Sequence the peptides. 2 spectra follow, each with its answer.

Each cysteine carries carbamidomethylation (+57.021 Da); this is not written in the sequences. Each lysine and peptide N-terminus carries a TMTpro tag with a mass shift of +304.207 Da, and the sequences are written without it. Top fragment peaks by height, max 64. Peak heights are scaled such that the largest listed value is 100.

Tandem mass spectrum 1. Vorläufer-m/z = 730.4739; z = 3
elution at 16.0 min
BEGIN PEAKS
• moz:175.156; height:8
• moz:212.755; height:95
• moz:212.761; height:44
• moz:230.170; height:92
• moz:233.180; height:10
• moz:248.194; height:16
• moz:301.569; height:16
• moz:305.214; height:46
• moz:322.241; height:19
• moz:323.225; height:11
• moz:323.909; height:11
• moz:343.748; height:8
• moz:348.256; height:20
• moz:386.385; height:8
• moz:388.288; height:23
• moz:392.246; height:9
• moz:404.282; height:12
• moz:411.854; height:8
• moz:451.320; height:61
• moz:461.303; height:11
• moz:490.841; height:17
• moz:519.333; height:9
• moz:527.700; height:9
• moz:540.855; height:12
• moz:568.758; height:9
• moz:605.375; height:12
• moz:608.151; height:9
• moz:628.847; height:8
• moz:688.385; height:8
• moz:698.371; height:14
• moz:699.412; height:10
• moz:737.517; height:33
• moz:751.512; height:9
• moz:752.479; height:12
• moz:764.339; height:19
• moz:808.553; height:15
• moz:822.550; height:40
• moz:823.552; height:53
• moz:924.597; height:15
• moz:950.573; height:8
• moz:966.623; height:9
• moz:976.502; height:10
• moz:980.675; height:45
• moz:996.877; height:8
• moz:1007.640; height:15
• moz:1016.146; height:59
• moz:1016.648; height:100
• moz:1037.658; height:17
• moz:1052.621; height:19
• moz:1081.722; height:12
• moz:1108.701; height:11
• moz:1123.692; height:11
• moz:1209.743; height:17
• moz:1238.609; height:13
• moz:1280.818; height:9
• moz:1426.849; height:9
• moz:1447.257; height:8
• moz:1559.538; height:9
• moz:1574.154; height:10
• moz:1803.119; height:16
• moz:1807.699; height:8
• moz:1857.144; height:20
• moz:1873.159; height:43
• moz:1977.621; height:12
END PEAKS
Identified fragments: y1 (451.320) | y3 (980.675) | y3++ (490.841) | y4 (1081.722) | y7 (1280.818) | b1 (737.517) | b2 (808.553) | b4 (966.623) | b5 (1037.658) | b5++ (519.333) | b6 (1108.701) | b7 (1209.743) | b7++ (605.375) | whole tag (305.214)
Ranking:
#1 KATGAATPKK [near certain]
Calculated mass: 2188.4050 Da; Explained intensity: 23%; Backbone bonds with an ion: 8 of 9

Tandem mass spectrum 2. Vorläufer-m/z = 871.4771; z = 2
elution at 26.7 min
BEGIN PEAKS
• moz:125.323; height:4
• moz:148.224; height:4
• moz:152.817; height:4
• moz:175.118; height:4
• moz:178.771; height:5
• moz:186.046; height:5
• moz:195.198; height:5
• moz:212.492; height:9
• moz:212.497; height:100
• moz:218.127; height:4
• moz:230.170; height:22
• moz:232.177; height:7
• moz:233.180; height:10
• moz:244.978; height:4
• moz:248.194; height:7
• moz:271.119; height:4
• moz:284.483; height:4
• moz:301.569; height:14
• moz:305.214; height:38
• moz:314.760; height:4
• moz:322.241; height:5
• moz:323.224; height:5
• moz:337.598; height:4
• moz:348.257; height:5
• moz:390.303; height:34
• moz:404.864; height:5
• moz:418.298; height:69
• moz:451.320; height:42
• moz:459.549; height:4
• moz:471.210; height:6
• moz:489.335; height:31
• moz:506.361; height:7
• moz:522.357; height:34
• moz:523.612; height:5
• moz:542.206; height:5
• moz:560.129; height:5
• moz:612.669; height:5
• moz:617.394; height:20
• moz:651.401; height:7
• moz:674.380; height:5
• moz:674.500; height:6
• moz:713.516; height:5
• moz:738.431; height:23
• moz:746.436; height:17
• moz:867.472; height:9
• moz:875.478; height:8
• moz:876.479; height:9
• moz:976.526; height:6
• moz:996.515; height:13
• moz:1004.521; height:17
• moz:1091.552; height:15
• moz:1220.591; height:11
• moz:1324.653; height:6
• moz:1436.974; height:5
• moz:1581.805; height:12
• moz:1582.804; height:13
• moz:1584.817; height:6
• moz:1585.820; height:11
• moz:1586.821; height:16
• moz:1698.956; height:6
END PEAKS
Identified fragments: y1 (451.320) | y2 (522.357) | y3 (651.401) | y4 (738.431) | y5 (867.472) | y6 (996.515) | y9 (1324.653) | b1 (418.298) | b2 (489.335) | b3 (617.394) | b4 (746.436) | b5 (875.478) | b6 (1004.521) | b7 (1091.552) | b8 (1220.591) | a1 (390.303) | a6 (976.526) | whole tag (305.214)
Ranking:
#1 LAQEEESEAK [near certain]
Calculated mass: 1740.9391 Da; Explained intensity: 51%; Backbone bonds with an ion: 9 of 9

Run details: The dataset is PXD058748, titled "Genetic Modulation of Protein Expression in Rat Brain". The origin of the sample is Rattus norvegicus. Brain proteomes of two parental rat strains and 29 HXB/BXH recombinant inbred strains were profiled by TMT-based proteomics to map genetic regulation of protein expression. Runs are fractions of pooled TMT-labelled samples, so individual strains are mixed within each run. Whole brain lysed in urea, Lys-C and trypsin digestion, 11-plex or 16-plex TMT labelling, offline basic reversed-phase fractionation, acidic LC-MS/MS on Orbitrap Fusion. Sample details: material: whole brain. The protein sample was treated with trypsin for digestion. MS instrument: Orbitrap Fusion | fragmentation: HCD.